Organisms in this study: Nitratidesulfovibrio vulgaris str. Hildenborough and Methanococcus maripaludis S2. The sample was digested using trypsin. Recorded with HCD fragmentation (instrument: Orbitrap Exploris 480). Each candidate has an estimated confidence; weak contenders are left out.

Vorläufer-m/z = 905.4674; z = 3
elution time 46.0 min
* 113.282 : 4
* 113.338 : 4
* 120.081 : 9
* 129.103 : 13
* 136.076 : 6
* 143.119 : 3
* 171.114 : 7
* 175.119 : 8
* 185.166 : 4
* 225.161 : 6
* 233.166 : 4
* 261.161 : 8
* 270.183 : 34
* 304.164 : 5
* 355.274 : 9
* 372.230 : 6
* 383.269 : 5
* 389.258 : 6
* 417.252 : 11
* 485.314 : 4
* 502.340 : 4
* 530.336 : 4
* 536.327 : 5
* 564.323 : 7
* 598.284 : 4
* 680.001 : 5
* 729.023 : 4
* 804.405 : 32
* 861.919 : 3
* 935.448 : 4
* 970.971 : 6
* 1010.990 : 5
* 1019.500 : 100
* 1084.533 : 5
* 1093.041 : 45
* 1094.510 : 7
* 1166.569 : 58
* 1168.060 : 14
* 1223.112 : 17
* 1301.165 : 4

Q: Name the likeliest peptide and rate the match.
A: LGVIFFPAFDWAISPTHPEREER
Posterior probability: 99%

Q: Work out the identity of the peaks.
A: 120.081 (imm. F), 143.119 (a2), 171.114 (b2), 175.119 (y1), 233.166 (int IF-CO), 261.161 (int IF), 270.183 (b3), 304.164 (y2), 355.274 (a4), 383.269 (b4), 417.252 (int GVIF), 502.340 (a5), 530.336 (b5), 804.405 (y13 2+), 861.919 (y14 2+), 935.448 (y15 2+), 970.971 (y16 2+), 1010.990 (y17-NH3 2+), 1019.500 (y17 2+), 1093.041 (y18 2+), 1166.569 (y19 2+), 1223.112 (y20 2+), 1301.165 (y22 2+)

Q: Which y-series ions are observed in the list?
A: y1, y2, y13, y14, y15, y16, y17, y18, y19, y20 and y22.